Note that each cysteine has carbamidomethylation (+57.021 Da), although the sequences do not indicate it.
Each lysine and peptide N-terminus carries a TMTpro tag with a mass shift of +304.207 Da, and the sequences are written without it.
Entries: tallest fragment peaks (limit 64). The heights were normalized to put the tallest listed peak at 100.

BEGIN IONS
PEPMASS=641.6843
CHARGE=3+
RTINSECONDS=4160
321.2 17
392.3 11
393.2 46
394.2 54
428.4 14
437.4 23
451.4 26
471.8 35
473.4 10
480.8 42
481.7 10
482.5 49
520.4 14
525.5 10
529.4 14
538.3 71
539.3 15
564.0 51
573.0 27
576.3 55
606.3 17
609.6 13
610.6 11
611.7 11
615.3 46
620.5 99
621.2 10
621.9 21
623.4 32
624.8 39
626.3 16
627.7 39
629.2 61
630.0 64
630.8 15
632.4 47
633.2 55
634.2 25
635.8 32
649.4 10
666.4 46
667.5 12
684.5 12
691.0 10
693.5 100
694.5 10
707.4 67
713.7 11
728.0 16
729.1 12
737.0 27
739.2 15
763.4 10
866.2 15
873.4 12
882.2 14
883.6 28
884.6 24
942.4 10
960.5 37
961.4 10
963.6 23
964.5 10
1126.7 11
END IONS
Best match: QSHSESPSLQSK, very strong
Molecular formula: C69[13C]14H137N19[15N]4O28
Calculated monoisotopic mass: 1922.0354 Da
Mass error: -2.3 ppm
Matched intensity: 38%
Bond coverage: 7 of 11
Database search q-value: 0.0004
From protein: Serine/arginine repetitive matrix protein 2 (SRRM2, Q9UQ35)
Location: 1078-1089
Fragment matches: {"437.4": "b5++", "451.4": "y1", "480.8": "b6++", "482.5": "y6++", "529.4": "b7++", "538.3": "y2", "539.3": "y2 isotope", "573.0": "b8++", "629.2": "b9++ or a3", "635.8": "p-H2O+++", "649.4": "y3-NH3", "666.4": "y3", "667.5": "y3 isotope", "684.5": "b10-H2O++", "693.5": "b10++", "728.0": "b11-H2O++", "737.0": "b11++ or y11-H2O++", "873.4": "b5", "942.4": "b6-H2O", "960.5": "b6", "961.4": "b6 isotope", "963.6": "y6", "964.5": "y6 isotope"}

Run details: Origin (species): Homo sapiens. Sample details: strain: HEK293A; material: cells; extract: streptavidin pulldown of biotinylated proteins; multiplexed conditions: Galphaq(Q209L)-TurboID, Galphaq(wild type)-TurboID, TurboID-CaaX control. Peptides were produced with trypsin as the protease. Run on Orbitrap Fusion, fragmented with CID. Low-resolution MS/MS; allow 0.5 m/z on fragment masses.